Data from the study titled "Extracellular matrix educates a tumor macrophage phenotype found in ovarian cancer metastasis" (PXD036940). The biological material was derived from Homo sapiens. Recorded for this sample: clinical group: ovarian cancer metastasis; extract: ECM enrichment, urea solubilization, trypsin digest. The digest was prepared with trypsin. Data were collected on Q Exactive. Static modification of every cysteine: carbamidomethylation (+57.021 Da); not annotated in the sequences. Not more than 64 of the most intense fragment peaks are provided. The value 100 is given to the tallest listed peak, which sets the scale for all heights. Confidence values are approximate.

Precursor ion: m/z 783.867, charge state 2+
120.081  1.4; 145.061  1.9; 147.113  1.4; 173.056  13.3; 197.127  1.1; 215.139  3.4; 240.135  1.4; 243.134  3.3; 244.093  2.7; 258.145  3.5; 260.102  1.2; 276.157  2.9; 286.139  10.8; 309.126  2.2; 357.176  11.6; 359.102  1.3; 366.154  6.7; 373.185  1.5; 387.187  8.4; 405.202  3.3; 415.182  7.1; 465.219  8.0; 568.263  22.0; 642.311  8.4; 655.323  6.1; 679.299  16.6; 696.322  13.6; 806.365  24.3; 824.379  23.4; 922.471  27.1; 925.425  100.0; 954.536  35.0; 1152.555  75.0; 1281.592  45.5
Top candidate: (+43.01)-EIENLTQQYEEK
Confidence in the match: 90%
Lower-ranked matches: none found
Calculated mass: 1565.7209 Da | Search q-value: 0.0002 | Protein match: Myosin-11 (MYH11, P35749) | Protein positions: 1400-1411 | Measured neutral mass: 1565.719 Da | Residues whose order the peaks leave open: N4-L5
Assignments:
145.06 a1
147.11 y1
173.06 b1
197.13 int. LT-H2O
215.14 int. LT
243.13 int. IE
244.09 int. EN
258.15 a2
276.16 y2
286.14 b2
357.18 int. IEN
387.19 a3
405.20 y3
415.18 b3
568.26 y4
642.31 b5
679.30 y5-NH3
696.32 y5
806.37 y6-H2O
824.38 y6
925.43 y7
1152.56 y9
1281.59 y10